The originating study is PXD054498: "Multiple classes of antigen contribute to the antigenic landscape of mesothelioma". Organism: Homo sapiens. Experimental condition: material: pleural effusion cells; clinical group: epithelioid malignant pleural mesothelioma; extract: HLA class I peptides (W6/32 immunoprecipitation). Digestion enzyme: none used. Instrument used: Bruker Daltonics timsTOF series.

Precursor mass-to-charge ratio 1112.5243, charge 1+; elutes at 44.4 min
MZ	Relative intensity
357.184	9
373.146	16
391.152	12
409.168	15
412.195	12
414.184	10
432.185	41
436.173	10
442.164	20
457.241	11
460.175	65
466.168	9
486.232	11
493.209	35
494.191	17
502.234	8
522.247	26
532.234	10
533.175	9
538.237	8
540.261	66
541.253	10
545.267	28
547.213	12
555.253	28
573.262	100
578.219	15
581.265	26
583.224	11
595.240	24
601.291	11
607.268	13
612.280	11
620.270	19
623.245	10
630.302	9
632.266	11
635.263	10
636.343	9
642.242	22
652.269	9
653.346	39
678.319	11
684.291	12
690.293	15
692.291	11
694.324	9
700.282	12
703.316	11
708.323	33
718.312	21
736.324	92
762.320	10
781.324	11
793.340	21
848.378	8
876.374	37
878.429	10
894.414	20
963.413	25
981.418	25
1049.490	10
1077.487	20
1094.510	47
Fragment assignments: 540.261 [y5+] | 653.346 [y6+] | 460.175 [b4+] | 573.262 [b5+] | 736.324 [b6+] | 793.340 [b7+] | 981.418 [b9+] | 522.247 [y5-H2O+] | 878.429 [y8-H2O+] | 555.253 [b5-H2O+] | 718.312 [b6-H2O+] | 876.374 [b8-H2O+] | 963.413 [b9-H2O+] | 432.185 [a4+] | 545.267 [a5+] | 708.323 [a6+] | 1094.510 [p-H2O+] | 357.184 [internal GWI] | 373.146 [internal EGW] | 409.168 [internal YGTS] | 486.232 [internal EGWI]
Top candidate: SEGWIYGTSL (very strong, 99%)
Mods: none | Formula: C51H73N11O17 | Theoretical neutral mass: 1111.5186 Da | Error: -1.4 ppm | Backbone bonds with an ion: 5 of 9 | Species: Homo sapiens | Observed mass: 1111.517 Da | Residues the ladder does not order: S1-W4, T8-S9